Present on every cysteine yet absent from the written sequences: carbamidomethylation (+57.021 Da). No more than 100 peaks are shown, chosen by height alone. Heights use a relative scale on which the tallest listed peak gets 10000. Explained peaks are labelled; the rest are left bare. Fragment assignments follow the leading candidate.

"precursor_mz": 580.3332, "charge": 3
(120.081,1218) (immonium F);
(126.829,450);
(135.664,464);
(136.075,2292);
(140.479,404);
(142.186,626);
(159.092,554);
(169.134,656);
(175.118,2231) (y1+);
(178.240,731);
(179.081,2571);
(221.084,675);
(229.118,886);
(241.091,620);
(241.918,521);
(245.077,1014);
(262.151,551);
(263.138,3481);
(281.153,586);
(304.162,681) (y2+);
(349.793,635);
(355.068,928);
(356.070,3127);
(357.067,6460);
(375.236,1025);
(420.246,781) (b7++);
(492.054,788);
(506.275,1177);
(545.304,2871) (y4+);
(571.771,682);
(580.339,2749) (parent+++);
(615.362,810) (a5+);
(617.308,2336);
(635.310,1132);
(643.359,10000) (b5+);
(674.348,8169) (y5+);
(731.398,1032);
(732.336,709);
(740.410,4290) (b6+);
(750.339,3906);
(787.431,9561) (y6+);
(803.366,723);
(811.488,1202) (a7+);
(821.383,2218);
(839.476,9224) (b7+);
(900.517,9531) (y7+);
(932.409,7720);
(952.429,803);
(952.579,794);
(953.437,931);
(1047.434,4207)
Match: ERPLFPVILEQLER - very strong, 99%
PTMs: none | Chemical formula: C80H131N21O22 | Calculated mass: 1737.9778 Da | Share of listed intensity explained: 52% | Bonds covered: 8 of 13 | Protein match: mitogen-activated protein kinase kinase kinase (LOC113503983, A0A7E5WMM0) | Location: 345-358 | Measured neutral mass: 1737.978 Da | Order taken from the database: E1-F5, Q11-L12

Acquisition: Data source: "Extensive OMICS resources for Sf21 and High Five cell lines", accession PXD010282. Species listed for the study: Spodoptera frugiperda and Trichoplusia ni. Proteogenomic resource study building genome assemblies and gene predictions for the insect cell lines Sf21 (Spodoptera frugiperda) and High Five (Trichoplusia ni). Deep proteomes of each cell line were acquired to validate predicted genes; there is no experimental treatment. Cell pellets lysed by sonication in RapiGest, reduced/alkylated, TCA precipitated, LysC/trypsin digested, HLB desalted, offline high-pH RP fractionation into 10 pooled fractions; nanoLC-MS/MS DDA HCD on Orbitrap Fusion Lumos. The sample: strain: High Five; material: cells; extract: tryptic peptides, high pH reversed-phase prefractionated; method: MaxQuant Andromeda peak list, HCD FTMS. The peptides result from digestion with trypsin. Charge deconvolution was applied to those fragments whose charge was readable.